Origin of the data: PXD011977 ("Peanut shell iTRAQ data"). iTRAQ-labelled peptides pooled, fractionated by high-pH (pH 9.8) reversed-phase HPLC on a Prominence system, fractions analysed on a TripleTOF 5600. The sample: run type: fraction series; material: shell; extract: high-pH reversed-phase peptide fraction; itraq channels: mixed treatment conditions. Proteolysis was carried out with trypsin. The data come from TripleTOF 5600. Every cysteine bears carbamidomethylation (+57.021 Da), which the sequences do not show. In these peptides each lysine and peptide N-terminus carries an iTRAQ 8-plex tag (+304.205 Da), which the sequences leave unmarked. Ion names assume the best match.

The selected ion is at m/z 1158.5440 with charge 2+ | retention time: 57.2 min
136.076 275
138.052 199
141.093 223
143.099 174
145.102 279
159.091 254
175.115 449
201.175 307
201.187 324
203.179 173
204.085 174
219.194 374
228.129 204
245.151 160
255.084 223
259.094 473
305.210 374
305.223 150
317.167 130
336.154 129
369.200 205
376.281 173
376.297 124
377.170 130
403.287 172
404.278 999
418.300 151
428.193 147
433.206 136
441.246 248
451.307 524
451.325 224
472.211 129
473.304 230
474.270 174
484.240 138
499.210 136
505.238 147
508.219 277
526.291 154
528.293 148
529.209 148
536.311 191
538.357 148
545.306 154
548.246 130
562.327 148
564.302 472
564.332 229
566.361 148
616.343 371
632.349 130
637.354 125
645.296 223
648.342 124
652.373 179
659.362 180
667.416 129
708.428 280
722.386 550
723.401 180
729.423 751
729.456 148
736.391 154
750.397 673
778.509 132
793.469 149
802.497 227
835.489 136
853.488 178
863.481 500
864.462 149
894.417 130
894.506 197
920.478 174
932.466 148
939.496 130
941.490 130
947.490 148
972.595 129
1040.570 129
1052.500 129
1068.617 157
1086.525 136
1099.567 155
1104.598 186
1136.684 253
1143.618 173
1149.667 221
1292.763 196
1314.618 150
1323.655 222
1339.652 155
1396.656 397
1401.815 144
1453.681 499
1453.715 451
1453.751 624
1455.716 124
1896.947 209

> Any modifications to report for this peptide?
No.

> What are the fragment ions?
m/z 474.27: y(4)+
m/z 545.31: y(5)+
m/z 616.34: y(6)+
m/z 729.42: y(7)+
m/z 1339.65: y(12)+
m/z 1396.66: y(13)+
m/z 1453.68: y(14)+
m/z 404.28: b(1)+
m/z 564.30: b(2)+
m/z 750.40: b(3)+
m/z 863.48: b(4)+
m/z 376.28: a(1)+
m/z 536.31: a(2)+
m/z 722.39: a(3)+
m/z 336.15: int(FTS)
m/z 159.09: immonium W

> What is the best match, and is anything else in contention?
VCWIGGCFTSDIAAAIDR - high

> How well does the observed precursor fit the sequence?
Compared with the calculated m/z (1158.5745), the error amounts to -26.4 ppm.

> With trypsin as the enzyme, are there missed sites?
None present.

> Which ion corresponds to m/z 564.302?
m/z 564.302 is b(2)+: the first 2 residues (VC), charge 1+.